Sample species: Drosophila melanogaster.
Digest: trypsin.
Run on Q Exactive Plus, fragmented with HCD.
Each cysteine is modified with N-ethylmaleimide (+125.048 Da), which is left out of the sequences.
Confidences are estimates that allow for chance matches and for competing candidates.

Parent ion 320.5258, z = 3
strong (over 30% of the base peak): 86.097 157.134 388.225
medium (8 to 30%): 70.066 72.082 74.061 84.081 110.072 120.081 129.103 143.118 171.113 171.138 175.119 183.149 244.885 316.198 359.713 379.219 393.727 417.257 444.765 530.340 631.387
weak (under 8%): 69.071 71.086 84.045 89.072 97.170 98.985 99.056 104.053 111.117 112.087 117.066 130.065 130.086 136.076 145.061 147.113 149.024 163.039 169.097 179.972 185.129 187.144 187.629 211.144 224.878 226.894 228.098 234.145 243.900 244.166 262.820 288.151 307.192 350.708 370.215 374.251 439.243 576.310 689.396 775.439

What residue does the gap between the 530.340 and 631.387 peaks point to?
A residue mass of 101.048, that of threonine (T), matches the observed gap of 101.047.

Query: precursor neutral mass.
Multiplying (m/z − 1.00728) by 3 gives a neutral mass of 958.556 Da.

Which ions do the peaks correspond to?
74.061  y1 2+
84.081  immonium K-NH3
86.097  immonium L/I
112.087  immonium R-NH3
117.066  int(GS-CO)
129.103  y1-H2O
130.086  y1-NH3
143.118  int(LG-CO)
145.061  int(GS)
147.113  y1
157.134  a2
171.113  int(LG)
185.129  b2
307.192  y5-H2O 2+
316.198  y5 2+
350.708  y6-H2O 2+
359.713  y6 2+
379.219  y7-H2O 2+
388.225  y7 2+
417.257  y3
444.765  y8 2+
530.340  y4
631.387  y5
775.439  y7

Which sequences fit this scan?
ALGSTLNRK, 99%

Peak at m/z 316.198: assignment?
The peak at m/z 316.198 is y5 2+: the last 5 residues (TLNRK), charge 2+.

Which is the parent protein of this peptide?
Nuclear pore complex protein Nup98-Nup96 (Nup98-96, Q9VCH5), residues 658 to 666.

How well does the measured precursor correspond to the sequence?
The theoretical value, m/z 320.5259, yields a relative error of -0.4 ppm.

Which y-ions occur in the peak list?
y1, y3, y4, y5, y6, y7 and y8.